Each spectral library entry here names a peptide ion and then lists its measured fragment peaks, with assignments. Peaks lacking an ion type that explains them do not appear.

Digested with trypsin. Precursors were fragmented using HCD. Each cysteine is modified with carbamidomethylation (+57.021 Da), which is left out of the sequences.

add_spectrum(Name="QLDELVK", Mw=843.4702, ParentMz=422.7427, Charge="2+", masses=[101.071, 102.055, 129.102, 130.086, 147.113, 185.165, 213.160, 214.155, 217.082, 224.139, 225.123, 228.171, 243.134, 245.077, 246.181, 339.166, 340.150, 358.160, 359.265, 413.737, 457.229, 468.208, 469.192, 470.297, 488.307, 581.292, 585.323, 603.334, 680.360, 716.418], heights=[14, 8, 47, 57, 100, 13, 6, 20, 4, 12, 23, 7, 6, 63, 54, 18, 28, 45, 28, 64, 6, 59, 19, 17, 24, 70, 10, 82, 14, 12], ion=["a(1)", "E immonium", "y(1)-H2O", "y(1)-NH3", "y(1)", "internal-LV-CO", "internal-LV", "a(2)", "internal-DE-CO", "b(2)-H2O", "b(2)-NH3", "y(2)-H2O", "internal-EL", "internal-DE", "y(2)", "b(3)-H2O", "b(3)-NH3", "internal-LDE", "y(3)", "precursor-H2O(2+)", "internal-DELV", "b(4)-H2O", "b(4)-NH3", "y(4)-H2O", "y(4)", "b(5)-H2O", "y(5)-H2O", "y(5)", "b(6)-H2O", "y(6)"])
Confidence: 99%

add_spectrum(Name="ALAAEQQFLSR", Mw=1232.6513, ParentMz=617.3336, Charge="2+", masses=[157.133, 185.128, 256.165, 262.151, 327.203, 522.304, 650.362, 778.420, 907.463, 978.499, 1049.536], heights=[59, 60, 40, 21, 100, 24, 34, 54, 67, 78, 95], ion=["a(2)", "b(2)", "b(3)", "y(2)", "b(4)", "y(4)", "y(5)", "y(6)", "y(7)", "y(8)", "y(9)"])
Confidence: 99%